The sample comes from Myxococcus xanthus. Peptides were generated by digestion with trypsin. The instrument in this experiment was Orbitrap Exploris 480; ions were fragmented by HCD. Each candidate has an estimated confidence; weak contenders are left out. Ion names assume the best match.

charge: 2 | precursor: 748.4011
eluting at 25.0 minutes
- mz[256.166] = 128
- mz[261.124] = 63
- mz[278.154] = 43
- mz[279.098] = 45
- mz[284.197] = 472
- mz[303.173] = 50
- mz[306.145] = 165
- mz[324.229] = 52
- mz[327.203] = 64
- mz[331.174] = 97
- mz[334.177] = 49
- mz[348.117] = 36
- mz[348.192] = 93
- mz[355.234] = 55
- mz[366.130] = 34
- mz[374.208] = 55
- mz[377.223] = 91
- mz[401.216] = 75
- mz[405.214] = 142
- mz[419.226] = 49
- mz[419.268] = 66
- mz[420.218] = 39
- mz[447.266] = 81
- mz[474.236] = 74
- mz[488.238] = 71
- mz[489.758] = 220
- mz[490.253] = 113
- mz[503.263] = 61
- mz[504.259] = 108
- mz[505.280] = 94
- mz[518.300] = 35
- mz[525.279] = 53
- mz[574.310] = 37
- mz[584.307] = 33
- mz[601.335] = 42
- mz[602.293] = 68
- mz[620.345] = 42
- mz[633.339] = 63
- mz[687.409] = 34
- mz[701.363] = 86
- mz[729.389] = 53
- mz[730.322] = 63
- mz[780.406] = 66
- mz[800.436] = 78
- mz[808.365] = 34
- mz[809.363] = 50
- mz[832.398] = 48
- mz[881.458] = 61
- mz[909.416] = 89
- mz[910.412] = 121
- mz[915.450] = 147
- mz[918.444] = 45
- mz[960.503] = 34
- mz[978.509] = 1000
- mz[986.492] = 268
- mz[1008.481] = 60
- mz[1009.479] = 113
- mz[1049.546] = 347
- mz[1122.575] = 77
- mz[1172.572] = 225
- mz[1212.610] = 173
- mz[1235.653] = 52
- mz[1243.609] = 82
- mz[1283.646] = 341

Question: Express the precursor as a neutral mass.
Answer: 1494.788 Da, which is the difference m/z − 1.00728 multiplied by 2.

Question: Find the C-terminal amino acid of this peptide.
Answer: Residue: lysine (K).

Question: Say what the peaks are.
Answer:
278.15	y2 +MK
377.22	y3 +V
505.28	y5 +GA
633.34	y6 +Q
780.41	y7 +F
881.46	y8 +T
978.51	y9 +P
489.76	y9++
1049.55	y10 +A
525.28	y10++
1212.61	y11 +Y
1283.65	y12 +A
284.20	b3 +VIA
518.30	b5 +YA
261.12	y2-NH3
960.50	y9-H2O
306.15	internal AYA
348.19	internal IAY
419.23	internal IAYA
474.24	internal PTFQ
602.29	internal PTFQGA

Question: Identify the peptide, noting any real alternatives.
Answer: VIAYAPTFQGAVMK
Chance of being right: 0.99
Other candidates: none

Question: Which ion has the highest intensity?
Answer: The peak at m/z 978.509 comes from y9, that is, the last 9 residues (PTFQGAVMK), charge 1+.